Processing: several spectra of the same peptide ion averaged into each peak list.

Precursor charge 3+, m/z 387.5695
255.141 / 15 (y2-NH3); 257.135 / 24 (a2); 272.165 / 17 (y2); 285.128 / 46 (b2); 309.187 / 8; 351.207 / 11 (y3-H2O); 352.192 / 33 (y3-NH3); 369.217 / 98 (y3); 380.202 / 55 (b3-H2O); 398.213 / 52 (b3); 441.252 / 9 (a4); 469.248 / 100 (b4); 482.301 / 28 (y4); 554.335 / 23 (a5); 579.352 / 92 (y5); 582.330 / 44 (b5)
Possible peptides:
1) HFLAIPLPPR (99%)
Mods: none | Molecular formula: C57H89N15O11 | Calculated mass: 1159.6866 Da | Cleavages seen: 7 of 9 | Source protein: Small ribosomal subunit protein uS17c (RPS17, Q9TJN6) | Location: 99-108 | Species: Zea mays | Residues whose order the peaks leave open: H1-F2, P9-R10

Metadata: This one is from Zea mays. Fragmentation was carried out by CID.